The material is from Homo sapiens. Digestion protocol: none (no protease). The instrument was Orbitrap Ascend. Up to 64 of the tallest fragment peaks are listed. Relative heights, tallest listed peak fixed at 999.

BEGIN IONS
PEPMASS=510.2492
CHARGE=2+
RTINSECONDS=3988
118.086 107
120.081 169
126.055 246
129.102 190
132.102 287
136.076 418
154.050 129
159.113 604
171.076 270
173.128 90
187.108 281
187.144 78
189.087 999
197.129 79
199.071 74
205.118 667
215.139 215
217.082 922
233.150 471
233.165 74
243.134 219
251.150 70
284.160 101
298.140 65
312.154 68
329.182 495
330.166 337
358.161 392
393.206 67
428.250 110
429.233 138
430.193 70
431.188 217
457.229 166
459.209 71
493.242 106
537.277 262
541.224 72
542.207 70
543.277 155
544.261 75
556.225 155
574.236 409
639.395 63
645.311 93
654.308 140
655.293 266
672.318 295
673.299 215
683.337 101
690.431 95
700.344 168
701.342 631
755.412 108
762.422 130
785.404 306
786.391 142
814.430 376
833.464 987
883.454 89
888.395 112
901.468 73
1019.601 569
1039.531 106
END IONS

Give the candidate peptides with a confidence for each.
SEIEDVNTL
ID confidence: firm, 99%

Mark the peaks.
132.102 is y1 | 189.087 is a2 | 199.071 is b2-H2O | 215.139 is y2-H2O | 217.082 is b2 | 233.150 is y2 | 243.134 is EI internal | 312.154 is b3-H2O | 329.182 is y3-H2O | 330.166 is b3 | 358.161 is IED internal | 428.250 is y4-H2O | 429.233 is y4-NH3 | 430.193 is DVNT internal | 457.229 is IEDV internal | 459.209 is b4 | 543.277 is y5-H2O | 544.261 is y5-NH3 | 556.225 is b5-H2O | 574.236 is b5 | 645.311 is a6 | 655.293 is b6-H2O | 672.318 is y6-H2O | 673.299 is b6 | 785.404 is y7-H2O | 786.391 is y7-NH3 | 888.395 is b8

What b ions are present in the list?
b2, b3, b4, b5, b6 and b8.

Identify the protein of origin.
FK506-binding protein 15 (FKBP15, Q5T1M5), residues 388 to 396.